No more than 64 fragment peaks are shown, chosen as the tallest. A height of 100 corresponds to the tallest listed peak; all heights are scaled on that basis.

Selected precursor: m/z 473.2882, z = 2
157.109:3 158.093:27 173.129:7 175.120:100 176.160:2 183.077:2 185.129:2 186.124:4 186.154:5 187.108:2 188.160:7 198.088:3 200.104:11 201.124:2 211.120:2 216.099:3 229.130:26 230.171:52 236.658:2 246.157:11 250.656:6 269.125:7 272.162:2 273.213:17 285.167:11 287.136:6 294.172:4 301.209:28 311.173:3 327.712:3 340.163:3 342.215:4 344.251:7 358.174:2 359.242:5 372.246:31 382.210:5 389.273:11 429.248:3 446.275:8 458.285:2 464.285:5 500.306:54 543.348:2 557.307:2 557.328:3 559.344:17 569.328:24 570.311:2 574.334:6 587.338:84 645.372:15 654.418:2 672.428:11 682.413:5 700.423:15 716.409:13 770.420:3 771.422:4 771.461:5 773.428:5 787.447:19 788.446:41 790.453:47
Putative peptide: [+229.1629]-AAQSIAR
Chance of being right: 99%
PTMs: a TMT 6/10/11-plex tag on the N-terminus; Precursor error: +1.3 ppm; Explained intensity: 74%; Bond coverage: 6 of 6; Protein: Prohibitin (Phb2, A8DYI6); Neutral mass: 944.562 Da
Peak assignments: y1 (175.12); b4 (587.34); b3 (500.31); intact tag (230.17); b2 (372.25); b1 (301.21); y1-NH3 (158.09); y2-NH3 (229.13); b4-H2O (569.33); a1 (273.21); a4 (559.34); y6 (645.37); b5 (700.42); int AQ (200.10); y2 (246.16); a5 (672.43); y4 (446.28); int AQS-H2O (269.13); int SI-CO (173.13); a2 (344.25); y5 (574.33); int AQS (287.14); y3 (359.24); b6 (771.46); b5-H2O (682.41); precursor-H2O²⁺ (464.29); y3-NH3 (342.22); int QS-H2O (198.09); y1-H2O (157.11); int QS (216.10); y4-NH3 (429.25); y5-NH3 (557.31); int SI (201.12); int IA (185.13); b4-NH3 (570.31); int SIA (272.16)

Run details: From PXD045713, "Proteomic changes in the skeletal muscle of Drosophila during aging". Organism: Drosophila melanogaster. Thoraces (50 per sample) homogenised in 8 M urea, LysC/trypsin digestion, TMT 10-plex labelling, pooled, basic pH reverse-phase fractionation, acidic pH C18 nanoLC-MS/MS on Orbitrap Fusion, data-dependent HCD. Sample details: run type: fraction series; strain: w1118; material: thorax (skeletal muscle), male; mixed conditions: age 1 week and 8 weeks; fraction: 12. The digesting enzyme was trypsin. Fragmentation by HCD; spectra measured on Orbitrap Fusion.